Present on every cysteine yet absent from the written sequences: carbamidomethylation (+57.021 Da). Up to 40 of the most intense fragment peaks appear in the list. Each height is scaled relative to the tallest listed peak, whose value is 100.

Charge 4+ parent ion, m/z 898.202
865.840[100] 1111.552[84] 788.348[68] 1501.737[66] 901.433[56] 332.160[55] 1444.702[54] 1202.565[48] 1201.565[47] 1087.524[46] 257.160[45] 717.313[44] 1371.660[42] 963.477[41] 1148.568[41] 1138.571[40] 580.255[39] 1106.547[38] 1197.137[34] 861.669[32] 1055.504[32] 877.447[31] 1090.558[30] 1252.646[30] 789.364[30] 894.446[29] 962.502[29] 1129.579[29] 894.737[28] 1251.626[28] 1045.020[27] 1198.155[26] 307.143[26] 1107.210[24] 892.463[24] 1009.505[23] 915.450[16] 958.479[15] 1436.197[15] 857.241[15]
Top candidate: KQPAYLGGENLELRDYQLEGLNWLAHSWCK picked at isotope +1
How sure: 0.90
Calculated monoisotopic mass: 3587.7620 Da; Protein: Chromodomain-helicase-DNA-binding protein 2 (CHD2, O14647); Protein's organism: Homo sapiens; Neutral mass: 3588.779 Da (M+1 peak); Order not fixed by the main ion series: K1-Q2, P3-A4, Y5-L6, G7-L18, G20-L21, S27-W28, C29-K30
Explained peaks: b2 257.16 | y2 307.14 | internal-PAY 332.16 | y4 580.26 | y5 717.31 | y6 788.35 | y7 901.43 | b16-H2O^2+ 915.45 | y24^3+ 963.48 | b18^2+ 1045.02 | y26^3+ 1055.50 | y8 1087.52 | y28^3+ 1111.55 | b20-NH3^2+ 1129.58 | y9 1201.57 | y9 isotope 1202.57 | b22^2+ 1251.63 | y11 1371.66 | y24-NH3^2+ 1436.20 | y24^2+ 1444.70

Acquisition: This one is from Homo sapiens. Experimental condition: strain: U2OS; treatment: hydroxyurea; time: 24 h; extract: His10-SUMO-2 conjugate purification (denaturing). The proteins were cleaved with trypsin. Fragmentation technique: HCD.